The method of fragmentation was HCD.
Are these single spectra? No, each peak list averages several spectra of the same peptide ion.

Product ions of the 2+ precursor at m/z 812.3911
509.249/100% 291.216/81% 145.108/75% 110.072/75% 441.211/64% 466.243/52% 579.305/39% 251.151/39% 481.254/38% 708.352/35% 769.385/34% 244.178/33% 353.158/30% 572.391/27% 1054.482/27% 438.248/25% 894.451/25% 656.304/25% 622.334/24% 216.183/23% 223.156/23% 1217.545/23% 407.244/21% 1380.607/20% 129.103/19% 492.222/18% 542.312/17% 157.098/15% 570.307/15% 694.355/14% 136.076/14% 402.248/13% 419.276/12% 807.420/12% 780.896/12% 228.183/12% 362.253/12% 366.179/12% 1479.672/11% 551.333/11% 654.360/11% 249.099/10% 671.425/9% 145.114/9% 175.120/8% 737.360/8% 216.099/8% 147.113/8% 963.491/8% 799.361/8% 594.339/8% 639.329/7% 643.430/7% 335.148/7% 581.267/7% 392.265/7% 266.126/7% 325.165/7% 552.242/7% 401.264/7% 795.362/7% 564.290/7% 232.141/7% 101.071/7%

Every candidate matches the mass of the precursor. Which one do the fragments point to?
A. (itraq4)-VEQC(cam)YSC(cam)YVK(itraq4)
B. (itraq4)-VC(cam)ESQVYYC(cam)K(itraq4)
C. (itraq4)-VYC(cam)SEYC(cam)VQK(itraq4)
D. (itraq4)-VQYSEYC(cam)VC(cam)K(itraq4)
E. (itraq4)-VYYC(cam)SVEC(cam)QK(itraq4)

Answer: E

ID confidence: 99%
Interpreted peaks: [(291.216, "y1 +K(itraq4)"), (419.276, "y2 +Q"), (579.305, "y3 +C(cam)"), (708.352, "y4 +E"), (807.420, "y5 +V"), (894.451, "y6 +S"), (1054.482, "y7 +C(cam)"), (1217.545, "y8 +Y"), (1380.607, "y9 +Y"), (244.178, "b1 +(itraq4)-V"), (407.244, "b2 +Y"), (570.307, "b3 +Y"), (401.264, "y2-H2O"), (402.248, "y2-NH3"), (799.361, "b5-H2O"), (216.183, "a1"), (542.312, "a3"), (101.071, "Q immonium"), (136.076, "Y immonium"), (145.108, "intact tag")]